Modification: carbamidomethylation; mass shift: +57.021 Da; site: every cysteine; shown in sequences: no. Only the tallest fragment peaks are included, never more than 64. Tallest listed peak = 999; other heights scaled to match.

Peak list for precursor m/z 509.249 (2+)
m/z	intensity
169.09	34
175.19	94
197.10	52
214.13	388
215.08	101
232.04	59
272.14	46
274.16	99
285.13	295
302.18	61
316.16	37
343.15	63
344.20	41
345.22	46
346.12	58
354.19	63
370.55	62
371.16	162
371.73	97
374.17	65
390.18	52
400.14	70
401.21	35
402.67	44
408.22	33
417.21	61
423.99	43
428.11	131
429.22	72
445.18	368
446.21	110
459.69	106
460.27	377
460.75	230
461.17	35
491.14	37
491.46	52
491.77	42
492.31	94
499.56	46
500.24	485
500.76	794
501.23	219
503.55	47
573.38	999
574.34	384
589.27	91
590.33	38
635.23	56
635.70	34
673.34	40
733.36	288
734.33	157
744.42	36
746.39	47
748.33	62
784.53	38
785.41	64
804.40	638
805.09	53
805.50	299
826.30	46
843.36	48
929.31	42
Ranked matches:
  VNACPMAVR (99%)
Monoisotopic mass: 1016.4896 Da
Share of listed intensity explained: 55%
Bonds covered: 7 of 8
Order not fixed by the main ion series: P5-M6
Marked peaks:
175.19 y1
274.16 y2
345.22 y3
573.38 y5
733.36 y6
804.40 y7
402.67 y7(2+)
459.69 y8(2+)
214.13 b2
285.13 b3
445.18 b4
673.34 b6
744.42 b7
843.36 b8
197.10 b2-17
428.11 b4-17
826.30 b8-17
417.21 a4
500.24 precursor-18(2+)
446.21 b4 13C
574.34 y5 13C
734.33 y6 13C

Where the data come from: The material is from Prymnesium parvum. Experimental condition: strain: 12B1; material: lyophilized cell pellet; extract: tryptic peptides (urea/SDS lysate). Digestion: trypsin. Fragmentation was carried out by CID, with Orbitrap Fusion as the instrument. Fragment tolerance: 0.5 m/z.